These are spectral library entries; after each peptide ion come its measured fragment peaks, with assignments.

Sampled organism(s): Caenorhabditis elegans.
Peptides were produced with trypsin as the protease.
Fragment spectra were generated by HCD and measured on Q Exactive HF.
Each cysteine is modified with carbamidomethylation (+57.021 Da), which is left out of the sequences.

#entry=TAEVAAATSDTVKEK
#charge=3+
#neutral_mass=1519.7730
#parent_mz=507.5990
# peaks
110.071 185 / 115.087 118 "internal-AA-CO" / 120.081 129 / 127.087 40 / 129.066 35
129.102 441 "y1-H2O" / 130.086 121 "y1-NH3" / 136.076 168 / 141.066 38 / 143.081 144 "internal-AA"
143.118 57 "internal-VA-CO" / 145.097 1000 "a2" / 147.113 225 "y1" / 155.081 59 "b2-H2O" / 169.098 50
171.075 42 / 171.112 68 "internal-VA" / 173.092 699 "b2" / 173.129 46 "internal-TV-CO" / 175.119 144
183.113 64 "internal-TV-H2O" / 187.108 213 / 201.087 56 "internal-AE" / 201.123 252 "internal-TV" / 211.107 45 "internal-EV-H2O"
225.098 238 / 229.118 61 "internal-EV" / 240.134 47 / 242.150 65 "internal-VAA" / 244.094 37
258.145 40 "y2-H2O" / 272.126 66 / 276.154 55 "y2" / 282.146 66 "internal-AEV-H2O" / 296.135 46
300.156 58 "internal-AEV" / 302.136 229 "b3" / 371.192 41 "internal-AEVA" / 404.252 119 "y3" / 420.995 64
434.235 64 / 438.204 41 / 454.240 44 "y8++" / 472.205 112 / 489.755 56 "y9++"
525.283 48 "y10++" / 543.247 213 / 560.793 117 "y11++" / 561.295 141 "y11++ isotope" / 604.369 123 "y5"
719.379 53 "y6" / 790.388 75 / 806.422 176 "y7" / 895.403 44 / 907.473 213 "y8"
978.508 177 "y9" / 1049.546 59 "y10" / 1120.572 120 "y11"
$$$$
Match probability: 0.99

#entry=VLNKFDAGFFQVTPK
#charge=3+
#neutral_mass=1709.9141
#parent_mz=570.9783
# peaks
120.081 1000 "immonium F" / 129.066 28 / 129.102 219 "y1-H2O" / 130.065 28 / 130.087 30 "y1-NH3"
136.076 56 / 147.113 53 "y1" / 155.081 31 / 159.078 30 / 159.091 95
165.103 30 / 173.129 168 / 175.119 161 / 177.102 106 / 185.165 405 "a2"
199.107 58 / 199.180 28 / 201.124 158 / 205.098 44 / 209.093 32
212.105 27 / 213.160 202 "b2" / 221.129 52 / 226.119 103 / 226.154 36 "y2-H2O"
227.103 99 / 228.133 39 / 229.118 102 / 244.094 61 "internal-DAG" / 244.165 277 "y2"
249.123 105 / 270.107 113 / 270.180 30 / 276.134 57 "internal-AGF" / 286.141 114
287.137 52 / 288.203 39 / 322.181 29 / 327.202 40 "b3" / 330.660 185
345.213 145 "y3" / 370.151 31 / 371.228 32 / 398.166 59 / 401.287 107
434.218 47 / 443.216 61 / 444.174 31 / 444.279 50 "y4" / 444.638 30
505.620 34 / 534.313 95 / 534.822 38 / 555.313 57 "y5-NH3" / 557.377 447
563.260 58 / 579.325 42 / 595.281 45 / 643.288 46 / 660.313 669
670.463 54 / 719.406 155 "y6" / 728.350 37 / 785.878 108 / 823.395 359
834.402 39 / 845.450 61 "b8" / 936.474 203 / 1067.629 53 / 1256.643 40 "y11"
$$$$
Match probability: 0.99